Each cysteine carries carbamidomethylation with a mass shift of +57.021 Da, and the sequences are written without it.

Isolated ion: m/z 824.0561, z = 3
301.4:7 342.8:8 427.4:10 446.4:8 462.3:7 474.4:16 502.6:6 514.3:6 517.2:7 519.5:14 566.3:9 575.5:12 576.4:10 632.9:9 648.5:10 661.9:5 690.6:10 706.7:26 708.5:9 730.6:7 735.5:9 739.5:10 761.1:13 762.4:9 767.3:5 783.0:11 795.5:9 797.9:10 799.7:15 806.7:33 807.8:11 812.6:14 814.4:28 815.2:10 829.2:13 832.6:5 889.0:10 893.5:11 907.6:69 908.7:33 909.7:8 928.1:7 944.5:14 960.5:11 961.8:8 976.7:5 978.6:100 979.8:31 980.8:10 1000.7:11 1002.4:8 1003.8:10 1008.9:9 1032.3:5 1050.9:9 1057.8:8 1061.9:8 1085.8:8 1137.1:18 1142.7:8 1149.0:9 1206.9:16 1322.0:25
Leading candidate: (carb)-EKSEMKMEIDDLASNMEVISK 55% / EK(carb)SEMKMEIDDLASNMEVISK 20% / EKSEMK(carb)MEIDDLASNMEVISK 10%
From protein: Myosin-1 (Myh1, Q5SX40)
Protein's organism: Mus musculus
Neutral mass: 2469.146 Da
Fragment assignments (top candidate):
446.4  y4
575.5  y5
706.7  y6
978.6  y9
1206.9  y11
1322.0  y12
1085.8  y19^2+
301.4  b2
517.2  b4
648.5  b5
690.6  b11^2+
632.9  b10^2+ or b16^3+
907.6  y8 or b7
979.8  y9 isotope

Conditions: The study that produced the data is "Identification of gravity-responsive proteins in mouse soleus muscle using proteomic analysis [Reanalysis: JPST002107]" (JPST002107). Biological source: Mus musculus. The protease used was trypsin. Acquired on LTQ Orbitrap Elite with CID. Fragment masses are of low resolution, good to about 0.5 m/z.